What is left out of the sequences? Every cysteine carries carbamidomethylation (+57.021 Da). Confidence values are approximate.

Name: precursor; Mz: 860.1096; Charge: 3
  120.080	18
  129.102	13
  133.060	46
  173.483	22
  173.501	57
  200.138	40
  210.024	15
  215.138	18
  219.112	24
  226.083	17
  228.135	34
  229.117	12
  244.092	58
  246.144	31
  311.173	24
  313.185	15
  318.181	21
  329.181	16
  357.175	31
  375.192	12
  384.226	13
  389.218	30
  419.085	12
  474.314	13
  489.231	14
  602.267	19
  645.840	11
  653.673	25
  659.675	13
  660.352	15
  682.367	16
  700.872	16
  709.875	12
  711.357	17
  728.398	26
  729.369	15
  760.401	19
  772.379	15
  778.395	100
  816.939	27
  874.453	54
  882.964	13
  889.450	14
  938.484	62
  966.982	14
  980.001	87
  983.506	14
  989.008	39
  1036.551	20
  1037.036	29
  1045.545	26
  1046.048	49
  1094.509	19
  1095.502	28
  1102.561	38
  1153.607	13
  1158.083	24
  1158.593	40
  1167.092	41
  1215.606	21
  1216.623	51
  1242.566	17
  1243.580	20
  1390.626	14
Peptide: LAQAKEENVGLHQTLDQTLNELN (0.99)
Modified residues: none
Calculated monoisotopic mass: 2577.3035 Da
Intensity explained: 59%
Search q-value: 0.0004
Protein match: Tropomyosin alpha-4 chain (Tpm4, Q6IRU2)
Protein positions: 224-246
Observed mass: 2577.307 Da
Specificity: one end was not made by the enzyme
Peak identities: y1 at 133.06, internal AK at 200.14, internal TL at 215.14, internal EN-H2O at 226.08, y2-H2O at 228.14, y2-NH3 at 229.12, internal EN at 244.09, y2 at 246.14, internal AKE-H2O at 311.17, b3 at 313.19, internal AKE at 329.18, y3-H2O at 357.18, y3 at 375.19, b4 at 384.23, y4 at 489.23, b12²⁺ at 645.84, b13-H2O²⁺ at 700.87, b13²⁺ at 709.88, b14²⁺ at 760.40, b15²⁺ at 816.94, b16²⁺ at 874.45, b17²⁺ at 938.48, b18-H2O²⁺ at 980.00, b9 at 983.51, b18²⁺ at 989.01, b19-H2O²⁺ at 1036.55, b19-NH3²⁺ at 1037.04, b19²⁺ at 1045.55, b19²⁺ isotope at 1046.05, b20²⁺ at 1102.56, b11 at 1153.61, b21-H2O²⁺ at 1158.08, b21-NH3²⁺ at 1158.59, b21²⁺ at 1167.09

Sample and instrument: Derived from Mus musculus. The proteins underwent trypsin digestion. Peptides were fragmented with HCD and the spectra were recorded on Orbitrap Fusion Lumos.